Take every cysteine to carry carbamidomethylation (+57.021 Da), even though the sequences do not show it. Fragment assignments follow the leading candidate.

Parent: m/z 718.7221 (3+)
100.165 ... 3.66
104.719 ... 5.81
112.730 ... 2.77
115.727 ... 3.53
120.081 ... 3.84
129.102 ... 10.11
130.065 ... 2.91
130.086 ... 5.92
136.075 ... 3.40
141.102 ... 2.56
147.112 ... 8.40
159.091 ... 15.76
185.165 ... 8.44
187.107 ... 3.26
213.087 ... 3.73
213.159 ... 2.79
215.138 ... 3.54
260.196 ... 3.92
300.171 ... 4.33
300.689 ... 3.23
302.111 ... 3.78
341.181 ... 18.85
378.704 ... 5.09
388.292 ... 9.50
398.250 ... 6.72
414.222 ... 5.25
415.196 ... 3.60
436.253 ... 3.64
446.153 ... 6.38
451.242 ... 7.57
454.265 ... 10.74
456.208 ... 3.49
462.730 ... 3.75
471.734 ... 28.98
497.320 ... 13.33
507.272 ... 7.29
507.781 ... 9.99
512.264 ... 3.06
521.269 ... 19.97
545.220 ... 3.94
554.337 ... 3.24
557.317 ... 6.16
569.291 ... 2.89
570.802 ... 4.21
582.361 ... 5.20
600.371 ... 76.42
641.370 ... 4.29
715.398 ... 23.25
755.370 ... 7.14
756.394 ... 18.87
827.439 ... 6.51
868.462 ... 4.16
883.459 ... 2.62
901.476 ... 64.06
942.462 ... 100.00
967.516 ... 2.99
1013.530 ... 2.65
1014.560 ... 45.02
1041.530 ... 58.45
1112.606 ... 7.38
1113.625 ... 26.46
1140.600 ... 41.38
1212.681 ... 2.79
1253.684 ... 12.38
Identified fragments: {"b10": 942.462, "y5": 600.371, "y7": 901.476, "b11": 1041.530, "y8": 1014.560, "b12": 1140.600, "b10(2+)": 471.734, "y9": 1113.625, "y6": 715.398, "b11(2+)": 521.269, "b8": 756.394, "internal PDK": 341.181, "immonium W": 159.091, "b5": 497.320, "b13": 1253.684, "internal PDKL": 454.265, "y1-H2O": 129.102, "y8(2+)": 507.781, "y3": 388.292, "internal VI-CO": 185.165, "y1": 147.112, "y7(2+)": 451.242, "a12": 1112.606, "b4": 398.250, "b9": 827.439, "y9(2+)": 557.317, "y1-NH3": 130.086, "b9(2+)": 414.222, "y5-H2O": 582.361, "b8(2+)": 378.704, "internal IW": 300.171, "b7": 641.370, "b12(2+)": 570.802, "y2": 260.196, "internal WD": 302.111, "b10-H2O(2+)": 462.730, "internal DP": 213.087, "internal IWD": 415.196, "internal DPDK": 456.208, "b6": 554.337, "y5(2+)": 300.689, "b11-H2O(2+)": 512.264, "internal VI": 213.159, "a11": 1013.530, "y7-H2O": 883.459}
Candidate sequences:
1) GRIAVGSDADVVIWDPDKLK (confidence 99%)
Chemical formula: C96H156N26O30 | Monoisotopic mass: 2153.1481 Da | Precursor mass error: -1.7 ppm | Intensity explained: 91% | Bond coverage: 15 of 19 | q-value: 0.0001 | Source protein: Dihydropyrimidinase-related protein 1 (CRMP1, Q14194) | Protein positions: 399-418 | Species: Homo sapiens | Measured neutral mass: 2153.144 Da | Order not fixed by the main ion series: G1-A4, P16-D17

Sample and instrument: The specimen is from Homo sapiens. Proteolysis was carried out with trypsin. The method of fragmentation was HCD.